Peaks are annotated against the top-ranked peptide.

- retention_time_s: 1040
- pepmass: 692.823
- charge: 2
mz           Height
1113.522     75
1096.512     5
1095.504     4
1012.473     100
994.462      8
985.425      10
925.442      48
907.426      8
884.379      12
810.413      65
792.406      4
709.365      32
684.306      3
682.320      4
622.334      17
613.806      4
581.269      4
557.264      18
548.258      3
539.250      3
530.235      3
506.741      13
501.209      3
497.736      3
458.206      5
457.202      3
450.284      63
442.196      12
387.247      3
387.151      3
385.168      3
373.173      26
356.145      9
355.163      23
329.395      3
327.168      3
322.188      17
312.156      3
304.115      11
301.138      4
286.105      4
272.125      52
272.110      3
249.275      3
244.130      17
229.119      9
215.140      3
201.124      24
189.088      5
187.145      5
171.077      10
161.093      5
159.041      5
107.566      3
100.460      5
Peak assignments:
* 159.041 = b1
* 161.093 = int. TS-CO
* 171.077 = int. TS-H2O
* 187.145 = int. IT-CO
* 189.088 = int. TS
* 215.140 = int. IT
* 244.130 = a2
* 272.125 = b2
* 286.105 = int. TSD-H2O
* 304.115 = int. TSD
* 355.163 = b3-H2O
* 373.173 = b3
* 442.196 = b4-H2O
* 450.284 = y3
* 497.736 = y9-H2O++
* 506.741 = y9++
* 548.258 = y10-H2O++
* 557.264 = y10++
* 613.806 = y11++
* 622.334 = y5
* 684.306 = precursor-NH3++
* 709.365 = y6
* 792.406 = y7-H2O
* 810.413 = y7
* 907.426 = y8-H2O
* 925.442 = y8
* 994.462 = y9-H2O
* 1012.473 = y9
* 1095.504 = y10-H2O
* 1096.512 = y10-H2O 13C
* 1113.522 = y10
Candidate: [Carbamyl]-DITSDTSGDFRK (fairly high)
Modifications: carbamylation on the N-terminus | Molecular formula: C56H89N17O24 | Calculated mass: 1383.6266 Da | Matched intensity: 82% | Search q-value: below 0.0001 | Observed mass: 1383.631 Da

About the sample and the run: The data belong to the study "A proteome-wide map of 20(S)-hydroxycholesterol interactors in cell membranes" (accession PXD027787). Origin (species): Mus musculus. Cleavage enzyme: trypsin. Peptide fragmentation: HCD.